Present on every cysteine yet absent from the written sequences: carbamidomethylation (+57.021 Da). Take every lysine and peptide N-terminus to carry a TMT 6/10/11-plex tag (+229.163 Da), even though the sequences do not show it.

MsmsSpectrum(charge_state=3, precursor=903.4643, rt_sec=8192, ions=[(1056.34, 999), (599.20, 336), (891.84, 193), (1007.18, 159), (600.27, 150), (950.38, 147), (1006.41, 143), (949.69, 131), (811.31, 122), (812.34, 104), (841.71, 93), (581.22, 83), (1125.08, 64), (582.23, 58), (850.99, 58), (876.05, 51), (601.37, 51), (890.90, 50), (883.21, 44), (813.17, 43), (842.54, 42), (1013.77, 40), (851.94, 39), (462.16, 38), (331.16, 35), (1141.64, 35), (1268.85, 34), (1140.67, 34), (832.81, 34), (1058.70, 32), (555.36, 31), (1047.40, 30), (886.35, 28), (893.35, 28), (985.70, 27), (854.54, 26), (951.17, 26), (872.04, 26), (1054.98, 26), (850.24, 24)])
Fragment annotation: 462.16 -> y4; 555.36 -> b3; 581.22 -> y5-H2O; 599.20 -> y5; 600.27 -> y5 13C; 811.31 -> y7; 841.71 -> b13-H2O^2+; 890.90 -> b14-H2O^2+; 893.35 -> y8-NH3; 949.69 -> b15^2+; 1006.41 -> b16^2+; 1140.67 -> b8; 1268.85 -> b9
Possible peptides:
1) LLVDDNLQQDDNSVVLVHPNTM 90%
PTMs: only the fixed ones; Elemental formula: C113[13C]4H191N30[15N]O40S; Calculated monoisotopic mass: 2707.3690 Da; Precursor error: +0.8 ppm; Intensity explained: 34%; Cleavages seen: 7 of 21; Protein: Cell division control protein 48 E (PAPYR_6990, A0ABQ8UE22); Location: 94-115; Order taken from the database: L1-V3, D4-Q8, D10-V15, P19-M22

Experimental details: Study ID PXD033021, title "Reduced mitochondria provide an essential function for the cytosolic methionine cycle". The sample was prepared from Paratrimastix pyriformis. Recorded for this sample: material: cells; tmt channels: differential centrifugation subcellular fractions (LOPIT). Proteins were digested with trypsin. Mass spectrometer Orbitrap Fusion, fragmentation CID. MS2 resolution: low (0.5 m/z tolerance).